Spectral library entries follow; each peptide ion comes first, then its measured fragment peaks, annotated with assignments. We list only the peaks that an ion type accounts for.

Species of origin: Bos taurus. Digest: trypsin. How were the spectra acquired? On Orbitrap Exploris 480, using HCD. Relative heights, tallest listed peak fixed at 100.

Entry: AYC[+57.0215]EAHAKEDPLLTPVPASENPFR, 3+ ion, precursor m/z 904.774
mz=110.071 int=5 Imm-H | mz=120.081 int=5 Imm-F | mz=133.043 int=7 Imm-C(cam) | mz=136.076 int=12 Imm-Y | mz=141.102 int=4 int PA-CO
mz=169.097 int=4 int PA | mz=169.133 int=15 int PV-CO | mz=175.119 int=4 y1 | mz=183.149 int=16 int PL-CO | mz=197.128 int=9 int PV
mz=207.113 int=18 a2 | mz=211.144 int=11 int PL | mz=235.108 int=4 b2 | mz=298.176 int=4 int TPV | mz=324.228 int=4 int PLL
mz=395.136 int=5 b3 | mz=459.227 int=29 y8²⁺ | mz=533.282 int=6 y4 | mz=588.241 int=6 b10²⁺ | mz=636.771 int=5 b11²⁺
mz=693.310 int=12 b12²⁺ | mz=704.283 int=5 a6 | mz=732.277 int=10 b6 | mz=749.359 int=8 y6 | mz=791.372 int=6 b14-H2O²⁺
mz=791.875 int=8 b14-H2O²⁺ 13C | mz=800.378 int=7 b14²⁺ | mz=803.313 int=9 b7 | mz=899.438 int=4 y8-H2O | mz=900.420 int=4 y8-NH3
mz=917.447 int=91 y8 | mz=931.409 int=4 b8 | mz=1016.519 int=8 y9 | mz=1113.569 int=100 y10 | mz=1175.475 int=16 b10
mz=1214.617 int=24 y11 | mz=1327.703 int=10 y12 | mz=1498.698 int=5 b13 | mz=1499.704 int=5 b13 13C | mz=1599.744 int=6 b14
Estimated probability: 0.99

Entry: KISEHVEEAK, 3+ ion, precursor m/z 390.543
mz=110.071 int=60 Imm-H | mz=129.102 int=100 y1-H2O | mz=130.086 int=43 y1-NH3 | mz=147.113 int=79 y1 | mz=200.139 int=6 y2-H2O
mz=201.123 int=9 y2-NH3 | mz=218.150 int=37 y2 | mz=229.118 int=6 int VE | mz=237.134 int=4 int HV | mz=289.650 int=8 b5-NH3²⁺
mz=298.163 int=4 b5²⁺ | mz=329.179 int=7 y3-H2O | mz=347.191 int=6 y3 | mz=354.140 int=14 int SEH | mz=356.684 int=19 y6²⁺
mz=366.175 int=4 int EHV | mz=384.868 int=5 precursor-NH3³⁺ | mz=403.705 int=6 b7-NH3²⁺ | mz=441.233 int=6 b4-NH3 | mz=453.209 int=6 int SEHV
mz=458.226 int=7 y4-H2O | mz=464.722 int=22 y8²⁺ | mz=467.223 int=5 int ISEH | mz=468.226 int=6 b8-NH3²⁺ | mz=476.235 int=17 y4
mz=495.219 int=8 int EHVE | mz=521.262 int=8 y9²⁺ | mz=575.303 int=17 y5 | mz=578.292 int=9 b5-NH3 | mz=595.319 int=11 b5
mz=712.363 int=11 y6 | mz=824.377 int=5 y7-NH3 | mz=841.406 int=4 y7 | mz=928.435 int=12 y8
Estimated probability: 0.99

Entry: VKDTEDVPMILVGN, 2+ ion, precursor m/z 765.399
mz=133.061 int=69 y1 | mz=173.056 int=46 y2-NH3 | mz=190.082 int=76 y2 | mz=289.150 int=33 y3 | mz=342.184 int=39 int PMI
mz=442.722 int=25 b8²⁺ | mz=455.268 int=30 int PMIL | mz=688.316 int=39 b6 | mz=743.415 int=15 y7 | mz=769.377 int=14 b7-H2O
mz=787.385 int=84 b7 | mz=1015.475 int=96 b9 | mz=1128.562 int=100 b10 | mz=1241.647 int=49 b11
Estimated probability: 0.99

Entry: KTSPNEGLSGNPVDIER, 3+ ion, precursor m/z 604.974
mz=175.119 int=43 y1 | mz=258.124 int=11 y4-NH3²⁺ | mz=364.700 int=42 y6²⁺ | mz=417.246 int=23 y3 | mz=528.278 int=8 b5
mz=532.272 int=58 y4 | mz=631.341 int=32 y5 | mz=714.342 int=32 b7 | mz=728.394 int=100 y6 | mz=827.426 int=22 b8
mz=842.438 int=9 y7 | mz=899.460 int=14 y8 | mz=971.479 int=12 b10 | mz=986.491 int=18 y9 | mz=1085.521 int=21 b11
Estimated probability: 0.99

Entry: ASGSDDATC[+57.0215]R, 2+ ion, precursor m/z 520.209
mz=117.066 int=13 int SG-CO | mz=127.050 int=5 int SG-H2O | mz=131.081 int=52 a2 | mz=141.066 int=18 b2-H2O | mz=145.060 int=27 int SG
mz=159.076 int=44 b2 | mz=173.092 int=6 int AT | mz=175.071 int=4 int SD-CO | mz=175.119 int=18 y1 | mz=187.071 int=5 int DA
mz=198.087 int=25 b3-H2O | mz=203.066 int=8 int SD | mz=214.082 int=5 int SGS-H2O | mz=232.092 int=7 int SGS | mz=242.076 int=11 int GSD-H2O
mz=260.087 int=4 int GSD | mz=318.122 int=9 y2-NH3 | mz=335.150 int=16 y2 | mz=347.119 int=4 int SGSD | mz=403.658 int=6 y7-H2O²⁺
mz=419.170 int=4 y3-NH3 | mz=432.169 int=13 y8-H2O²⁺ | mz=436.197 int=39 y3 | mz=475.684 int=8 y9-H2O²⁺ | mz=507.234 int=71 y4
mz=622.260 int=73 y5 | mz=719.275 int=5 y6-H2O | mz=737.287 int=69 y6 | mz=806.307 int=5 y7-H2O | mz=824.319 int=41 y7
mz=863.331 int=9 y8-H2O | mz=881.340 int=100 y8 | mz=950.360 int=8 y9-H2O | mz=968.372 int=24 y9
Estimated probability: 0.99